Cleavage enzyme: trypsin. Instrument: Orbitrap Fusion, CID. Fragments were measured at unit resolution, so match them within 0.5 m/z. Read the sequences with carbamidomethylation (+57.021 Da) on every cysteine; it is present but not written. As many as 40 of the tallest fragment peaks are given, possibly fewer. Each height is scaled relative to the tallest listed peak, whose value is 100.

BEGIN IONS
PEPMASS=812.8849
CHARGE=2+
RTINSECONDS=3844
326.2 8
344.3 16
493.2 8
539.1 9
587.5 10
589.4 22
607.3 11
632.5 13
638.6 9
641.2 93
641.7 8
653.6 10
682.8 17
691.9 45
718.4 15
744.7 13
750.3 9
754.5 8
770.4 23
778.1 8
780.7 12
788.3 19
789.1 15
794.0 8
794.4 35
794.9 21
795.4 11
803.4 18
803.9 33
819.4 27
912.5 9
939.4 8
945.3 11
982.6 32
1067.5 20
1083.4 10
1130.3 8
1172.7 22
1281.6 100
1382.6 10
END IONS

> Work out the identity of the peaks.
326.2 b3-H2O
344.3 b3
589.4 y5
632.5 y11-H2O++
641.2 y11++
682.8 y12-H2O++
691.9 y12++
718.4 y6
803.9 p-H2O++
819.4 y7
982.6 y8
1083.4 y9
1281.6 y11
1382.6 y12

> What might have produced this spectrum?
ELTPTTYTEEDVAR - near certain

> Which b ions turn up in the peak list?
b3.